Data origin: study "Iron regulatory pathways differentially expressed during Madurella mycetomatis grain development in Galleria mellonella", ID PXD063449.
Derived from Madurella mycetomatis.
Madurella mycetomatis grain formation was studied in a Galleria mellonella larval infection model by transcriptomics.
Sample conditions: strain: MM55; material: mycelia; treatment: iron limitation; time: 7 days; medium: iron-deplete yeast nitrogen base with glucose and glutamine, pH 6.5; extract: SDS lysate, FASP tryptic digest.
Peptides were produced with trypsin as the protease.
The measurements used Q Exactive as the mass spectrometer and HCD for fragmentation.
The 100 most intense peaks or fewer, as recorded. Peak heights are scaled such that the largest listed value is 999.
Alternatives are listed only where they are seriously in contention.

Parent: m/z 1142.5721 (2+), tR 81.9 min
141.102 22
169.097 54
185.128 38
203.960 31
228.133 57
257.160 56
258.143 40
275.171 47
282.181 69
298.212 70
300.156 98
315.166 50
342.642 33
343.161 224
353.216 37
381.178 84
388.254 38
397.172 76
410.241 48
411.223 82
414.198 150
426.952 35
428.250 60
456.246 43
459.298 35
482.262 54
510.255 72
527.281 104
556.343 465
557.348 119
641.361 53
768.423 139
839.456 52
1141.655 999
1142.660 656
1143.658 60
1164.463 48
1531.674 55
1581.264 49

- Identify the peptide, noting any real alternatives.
  LNDLALIEADFDDAPDPALQK
Certainty: high, 99%

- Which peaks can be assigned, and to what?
  * 141.10 = int AP-CO
* 169.10 = int AP
* 185.13 = int LA
* 228.13 = b2
* 257.16 = y2-H2O
* 258.14 = y2-NH3
* 275.17 = y2
* 282.18 = int PAL
* 298.21 = int LAL
* 300.16 = int DLA
* 315.17 = a3
* 343.16 = b3
* 381.18 = int APDP
* 388.25 = y3
* 410.24 = int PALQ
* 414.20 = int NDLA
* 428.25 = a4
* 456.25 = b4
* 510.26 = b5-NH3
* 527.28 = b5
* 556.34 = y5
* 557.35 = y5 isotope
* 768.42 = y7
* 839.46 = y8
* 1531.67 = y14

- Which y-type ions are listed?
  y2, y3, y5, y7, y8 and y14.

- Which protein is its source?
  26S proteasome regulatory subunit RPN1 (MMYC01_205928, A0A175W377), residues 281 to 301.

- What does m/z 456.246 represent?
  Peak at m/z 456.246, assigned b4: the first 4 residues (LNDL), charge 1+.

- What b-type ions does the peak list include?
  b2, b3, b4 and b5.